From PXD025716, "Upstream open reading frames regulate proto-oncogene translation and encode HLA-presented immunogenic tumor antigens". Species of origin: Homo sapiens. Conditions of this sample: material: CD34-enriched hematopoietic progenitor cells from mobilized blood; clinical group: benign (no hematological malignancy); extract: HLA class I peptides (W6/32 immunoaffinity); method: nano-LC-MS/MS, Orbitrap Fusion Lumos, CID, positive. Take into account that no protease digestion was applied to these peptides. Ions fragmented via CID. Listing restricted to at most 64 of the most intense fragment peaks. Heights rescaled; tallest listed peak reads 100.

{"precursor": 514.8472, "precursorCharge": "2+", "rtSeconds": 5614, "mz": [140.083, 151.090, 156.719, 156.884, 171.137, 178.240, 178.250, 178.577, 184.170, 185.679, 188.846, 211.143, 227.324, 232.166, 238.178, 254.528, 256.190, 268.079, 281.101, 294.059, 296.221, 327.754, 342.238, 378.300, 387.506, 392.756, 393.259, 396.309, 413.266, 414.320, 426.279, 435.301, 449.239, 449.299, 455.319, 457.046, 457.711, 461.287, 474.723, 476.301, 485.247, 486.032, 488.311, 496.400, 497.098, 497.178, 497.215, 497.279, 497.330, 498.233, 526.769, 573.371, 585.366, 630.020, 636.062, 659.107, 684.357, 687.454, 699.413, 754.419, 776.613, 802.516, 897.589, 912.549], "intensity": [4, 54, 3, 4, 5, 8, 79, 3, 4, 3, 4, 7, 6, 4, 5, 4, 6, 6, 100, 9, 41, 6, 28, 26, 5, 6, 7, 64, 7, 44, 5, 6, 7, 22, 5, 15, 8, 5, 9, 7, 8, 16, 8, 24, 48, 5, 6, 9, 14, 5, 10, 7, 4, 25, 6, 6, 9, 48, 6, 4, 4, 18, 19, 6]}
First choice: LLPHILPLL (moderate); alternatively LLPHLLPLL (very low)
These differ only by I and L, which have the same mass.
Fragment ions under the best match: 342.238 = y_3; 392.756 = b_7^2; 449.299 = b_8^2; 455.319 = y_4; 461.287 = b_4; 687.454 = b_6; 802.516 = y_7; 897.589 = b_8